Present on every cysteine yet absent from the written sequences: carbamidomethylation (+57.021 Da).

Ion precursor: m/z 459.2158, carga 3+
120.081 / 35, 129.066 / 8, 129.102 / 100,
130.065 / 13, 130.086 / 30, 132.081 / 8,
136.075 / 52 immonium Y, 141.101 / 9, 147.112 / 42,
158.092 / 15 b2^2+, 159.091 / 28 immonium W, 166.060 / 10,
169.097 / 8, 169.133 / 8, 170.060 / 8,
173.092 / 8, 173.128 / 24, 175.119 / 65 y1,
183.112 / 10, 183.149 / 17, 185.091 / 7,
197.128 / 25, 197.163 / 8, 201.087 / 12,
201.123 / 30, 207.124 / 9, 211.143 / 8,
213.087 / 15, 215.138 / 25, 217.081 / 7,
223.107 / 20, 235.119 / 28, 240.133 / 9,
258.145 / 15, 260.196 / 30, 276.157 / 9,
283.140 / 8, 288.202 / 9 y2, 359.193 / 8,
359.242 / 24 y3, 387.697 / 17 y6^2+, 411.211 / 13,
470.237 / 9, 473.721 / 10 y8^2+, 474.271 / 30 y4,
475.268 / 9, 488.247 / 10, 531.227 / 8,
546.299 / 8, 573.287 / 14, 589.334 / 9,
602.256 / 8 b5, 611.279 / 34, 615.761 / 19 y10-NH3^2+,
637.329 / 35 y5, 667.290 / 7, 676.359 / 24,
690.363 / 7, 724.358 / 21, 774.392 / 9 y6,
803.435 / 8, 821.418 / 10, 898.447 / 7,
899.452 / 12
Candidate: KWDGDHYDALR
Match probability: 99%
Calculated mass: 1374.6317 Da | Error: -4.4 ppm | Intensity explained: 28% | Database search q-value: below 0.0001 | From protein: WD and tetratricopeptide repeats protein 1 (Wdtc1, Q80ZK9) | Protein positions: 409-419

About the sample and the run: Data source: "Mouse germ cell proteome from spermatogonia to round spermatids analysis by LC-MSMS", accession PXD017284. Species sampled: Mus musculus. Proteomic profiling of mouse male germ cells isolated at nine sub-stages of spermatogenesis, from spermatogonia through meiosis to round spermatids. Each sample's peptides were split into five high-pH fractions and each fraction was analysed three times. Recorded for this sample: material: male germ cells; time: round spermatids; fraction: fraction 1. Cleaved with trypsin. Mass spectrometer: Q Exactive HF. Fragmentation method: HCD.